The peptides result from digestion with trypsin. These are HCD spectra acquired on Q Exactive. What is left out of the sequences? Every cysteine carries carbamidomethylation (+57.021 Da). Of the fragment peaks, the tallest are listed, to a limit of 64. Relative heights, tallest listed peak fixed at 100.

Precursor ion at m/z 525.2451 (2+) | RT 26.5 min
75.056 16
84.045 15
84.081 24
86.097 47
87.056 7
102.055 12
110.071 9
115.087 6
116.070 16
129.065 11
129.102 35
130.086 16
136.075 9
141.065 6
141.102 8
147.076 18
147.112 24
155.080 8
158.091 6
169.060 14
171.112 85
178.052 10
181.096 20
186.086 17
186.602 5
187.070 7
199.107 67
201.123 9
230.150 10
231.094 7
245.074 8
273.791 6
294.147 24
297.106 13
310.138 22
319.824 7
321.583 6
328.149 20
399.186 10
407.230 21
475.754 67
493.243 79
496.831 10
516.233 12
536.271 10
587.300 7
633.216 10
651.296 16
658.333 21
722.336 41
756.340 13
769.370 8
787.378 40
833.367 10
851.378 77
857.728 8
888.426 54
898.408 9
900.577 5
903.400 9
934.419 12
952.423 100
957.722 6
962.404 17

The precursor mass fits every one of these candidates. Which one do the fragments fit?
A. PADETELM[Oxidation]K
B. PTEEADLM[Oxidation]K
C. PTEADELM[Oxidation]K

The answer is C, PTEADELM[Oxidation]K. For the b and y ions, the match counts are 6 for A, 9 for B and 12 for C.

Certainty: high, 99%
Peak identities: imm E-H2O (84.045), imm K-NH3 (84.081), imm L/I (86.097), imm E (102.055), y1-H2O (129.102), y1-NH3 (130.086), y1 (147.112), a2 (171.112), b2-H2O (181.096), internal-AD (187.070), b2 (199.107), y2-CH4SO (230.150), internal-TE (231.094), internal-DE (245.074), y2 (294.147), b3-H2O (310.138), b3 (328.149), b4 (399.186), y3 (407.230), precursor-CH4SO²⁺ (493.243), precursor-H2O²⁺ (516.233), y4 (536.271), y5-CH4SO (587.300), y5 (651.296), y6-CH4SO (658.333), y6 (722.336), b7 (756.340), y7-CH4SO (787.378), y7-H2O (833.367), y7 (851.378), y8-CH4SO (888.426), y8-H2O (934.419), y8 (952.423)